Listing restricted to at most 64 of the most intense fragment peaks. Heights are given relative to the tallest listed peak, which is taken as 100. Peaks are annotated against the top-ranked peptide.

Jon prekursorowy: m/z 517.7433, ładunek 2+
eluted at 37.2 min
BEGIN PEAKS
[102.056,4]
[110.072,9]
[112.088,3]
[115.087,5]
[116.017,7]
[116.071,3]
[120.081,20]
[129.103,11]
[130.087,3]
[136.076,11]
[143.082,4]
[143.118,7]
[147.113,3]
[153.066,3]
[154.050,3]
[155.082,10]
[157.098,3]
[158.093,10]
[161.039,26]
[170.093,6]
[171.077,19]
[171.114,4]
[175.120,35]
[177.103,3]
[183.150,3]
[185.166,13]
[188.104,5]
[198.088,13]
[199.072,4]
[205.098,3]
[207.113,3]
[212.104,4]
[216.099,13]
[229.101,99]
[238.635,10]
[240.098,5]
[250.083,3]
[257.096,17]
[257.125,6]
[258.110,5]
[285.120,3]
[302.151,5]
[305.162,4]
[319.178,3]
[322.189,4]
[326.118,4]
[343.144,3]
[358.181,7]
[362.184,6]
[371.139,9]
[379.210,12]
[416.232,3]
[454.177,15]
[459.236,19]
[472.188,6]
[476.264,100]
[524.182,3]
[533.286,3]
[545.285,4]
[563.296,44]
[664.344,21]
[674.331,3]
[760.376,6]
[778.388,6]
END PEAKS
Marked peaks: y(1) = 175.120; y(2) = 322.189; y(3) = 379.210; y(4) = 476.264; y(4)++ = 238.635; y(5) = 563.296; y(6) = 664.344; y(7) = 778.388; b(2) = 257.096; b(3) = 371.139; b(4) = 472.188; y(1)-NH3 = 158.093; y(2)-NH3 = 305.162; y(3)-NH3 = 362.184; y(4)-NH3 = 459.236; y(5)-H2O = 545.285; y(7)-H2O = 760.376; b(4)-H2O = 454.177; a(1) = 116.017; a(2) = 229.101; a(3) = 343.144; int(PG) = 155.082; int(GF-CO) = 177.103; int(NT-CO) = 188.104; int(NT-H2O) = 198.088; int(GF) = 205.098; int(NT) = 216.099; int(PGF) = 302.151; immonium R-NH3 = 112.088; immonium F = 120.081
Potential peptides: {"C(+39.99)INTSPGFR": "75%"}
Measured neutral mass: 1033.472 Da

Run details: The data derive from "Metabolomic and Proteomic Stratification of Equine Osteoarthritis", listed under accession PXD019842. Species of origin: Equus caballus. Recorded for this sample: material: synovial fluid; extract: native (no depletion). Peptides were produced with trypsin as the protease. For these measurements the instrument was Q Exactive.